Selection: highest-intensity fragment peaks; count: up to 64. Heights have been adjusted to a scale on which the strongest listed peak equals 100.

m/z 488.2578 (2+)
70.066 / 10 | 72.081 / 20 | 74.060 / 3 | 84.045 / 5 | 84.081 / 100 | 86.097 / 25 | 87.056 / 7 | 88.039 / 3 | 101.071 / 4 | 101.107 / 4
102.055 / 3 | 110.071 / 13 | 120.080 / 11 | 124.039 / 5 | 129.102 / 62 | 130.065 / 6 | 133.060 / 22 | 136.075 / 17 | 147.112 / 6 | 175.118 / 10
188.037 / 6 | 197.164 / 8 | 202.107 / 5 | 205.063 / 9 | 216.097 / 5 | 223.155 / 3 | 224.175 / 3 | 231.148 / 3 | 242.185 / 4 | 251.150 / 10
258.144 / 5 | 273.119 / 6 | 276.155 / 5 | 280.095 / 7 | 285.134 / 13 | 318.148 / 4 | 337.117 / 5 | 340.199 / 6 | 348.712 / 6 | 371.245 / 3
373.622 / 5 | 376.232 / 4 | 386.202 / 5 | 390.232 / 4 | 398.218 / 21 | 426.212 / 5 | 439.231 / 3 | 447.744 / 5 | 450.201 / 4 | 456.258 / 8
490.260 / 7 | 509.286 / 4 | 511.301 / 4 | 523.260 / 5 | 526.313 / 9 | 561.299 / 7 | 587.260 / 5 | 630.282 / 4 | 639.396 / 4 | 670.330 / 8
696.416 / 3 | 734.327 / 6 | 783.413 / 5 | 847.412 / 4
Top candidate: KLFHLGM(ox)N (near certain, 99%)
Modifications: oxidation on M7
Formula: C44H70N12O11S
Precursor mass error: +0.3 ppm
Bonds covered: 7 of 7
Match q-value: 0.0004
Precursor neutral mass: 974.501 Da
Assigned peaks: {"Imm-K-NH3": 84.081, "Imm-L/I": 86.097, "Imm-N": 87.056, "a1": 101.107, "Imm-H": 110.071, "Imm-F": 120.080, "y1": 133.060, "y2-CH4SO": 216.097, "b2-H2O": 224.175, "b2": 242.185, "y3-CH4SO": 273.119, "y2": 280.095, "int(LGM(ox))": 318.148, "y3": 337.117, "b6-NH3 2+": 340.199, "b6 2+": 348.712, "b3-H2O": 371.245, "y4-CH4SO": 386.202, "int(LFH)": 398.218, "y4": 450.201, "p-CH4SO 2+": 456.258, "b4-NH3": 509.286, "int(LFHL)": 511.301, "y5-CH4SO": 523.260, "b4": 526.313, "y5": 587.260, "b5": 639.396, "y6-CH4SO": 670.330, "b6": 696.416, "y6": 734.327, "y7-CH4SO": 783.413, "y7": 847.412}

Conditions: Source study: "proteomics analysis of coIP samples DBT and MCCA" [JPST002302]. Biological source: Mus musculus. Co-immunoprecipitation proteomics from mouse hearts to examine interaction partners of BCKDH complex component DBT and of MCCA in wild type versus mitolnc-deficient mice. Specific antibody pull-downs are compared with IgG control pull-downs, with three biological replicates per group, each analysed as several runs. Sample details: genotype: wild type; treatment: anti-MCCA antibody pull-down. Digest: trypsin. Fragmentation by HCD; spectra measured on Q Exactive.